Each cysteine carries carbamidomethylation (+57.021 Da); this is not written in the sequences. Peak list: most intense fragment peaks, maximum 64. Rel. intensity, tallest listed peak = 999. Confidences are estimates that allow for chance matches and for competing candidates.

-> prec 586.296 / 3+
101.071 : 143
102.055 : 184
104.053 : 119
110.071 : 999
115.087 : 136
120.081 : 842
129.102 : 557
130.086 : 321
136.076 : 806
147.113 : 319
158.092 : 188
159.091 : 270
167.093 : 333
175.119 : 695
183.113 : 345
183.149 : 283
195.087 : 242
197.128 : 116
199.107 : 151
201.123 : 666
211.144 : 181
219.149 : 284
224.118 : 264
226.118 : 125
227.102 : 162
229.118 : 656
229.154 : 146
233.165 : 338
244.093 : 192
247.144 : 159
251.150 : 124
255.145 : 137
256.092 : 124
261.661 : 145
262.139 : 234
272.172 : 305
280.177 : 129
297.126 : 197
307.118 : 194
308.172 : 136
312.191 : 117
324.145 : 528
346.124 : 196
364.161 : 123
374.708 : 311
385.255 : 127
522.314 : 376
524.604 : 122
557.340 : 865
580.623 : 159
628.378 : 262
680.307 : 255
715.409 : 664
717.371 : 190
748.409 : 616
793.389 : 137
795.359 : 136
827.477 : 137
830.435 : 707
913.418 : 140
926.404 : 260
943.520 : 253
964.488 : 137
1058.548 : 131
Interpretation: WHGGEIITDPEHLPR (near certain, 99%)
Calculated monoisotopic mass: 1755.8693 Da
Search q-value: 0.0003
Protein match: Uncharacterized protein (Bma-gei-15, A0A7I4KIW4)
Protein positions: 223-237
Protein's organism: Brugia malayi
Neutral mass: 1755.866 Da
Stretches of unproven order: W1-H2, G3-I7, T8-D9, P10-E11
Peak identities:
101.071 : 143 n/a
102.055 : 184 imm(E)
104.053 : 119 n/a
110.071 : 999 imm(H)
115.087 : 136 n/a
120.081 : 842 n/a
129.102 : 557 n/a
130.086 : 321 n/a
136.076 : 806 n/a
147.113 : 319 n/a
158.092 : 188 y1-NH3+
159.091 : 270 imm(W)
167.093 : 333 n/a
175.119 : 695 y1+
183.113 : 345 n/a
183.149 : 283 n/a
195.087 : 242 n/a
197.128 : 116 n/a
199.107 : 151 n/a
201.123 : 666 n/a
211.144 : 181 n/a
219.149 : 284 n/a
224.118 : 264 n/a
226.118 : 125 n/a
227.102 : 162 n/a
229.118 : 656 n/a
229.154 : 146 n/a
233.165 : 338 n/a
244.093 : 192 internal-GGE
247.144 : 159 n/a
251.150 : 124 n/a
255.145 : 137 y2-NH3+
256.092 : 124 n/a
261.661 : 145 y4++
262.139 : 234 n/a
272.172 : 305 y2+
280.177 : 129 n/a
297.126 : 197 n/a
307.118 : 194 n/a
308.172 : 136 n/a
312.191 : 117 n/a
324.145 : 528 b2+
346.124 : 196 n/a
364.161 : 123 internal-PEH
374.708 : 311 y6++
385.255 : 127 y3+
522.314 : 376 y4+
524.604 : 122 n/a
557.340 : 865 n/a
580.623 : 159 prec-NH3+++
628.378 : 262 n/a
680.307 : 255 n/a
715.409 : 664 n/a
717.371 : 190 y13++
748.409 : 616 y6+
793.389 : 137 n/a
795.359 : 136 n/a
827.477 : 137 n/a
830.435 : 707 n/a
913.418 : 140 n/a
926.404 : 260 n/a
943.520 : 253 n/a
964.488 : 137 y8+
1058.548 : 131 n/a

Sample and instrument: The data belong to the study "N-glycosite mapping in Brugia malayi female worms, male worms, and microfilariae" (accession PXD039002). Organism of origin: Brugia malayi. The sample: material: microfilariae; time: microfilariae; treatment: PNGase F deglycosylation in 18O water; extract: total tryptic peptides (no enrichment). The peptides result from digestion with trypsin. Tandem mass spectra were obtained on Q Exactive by means of HCD fragmentation.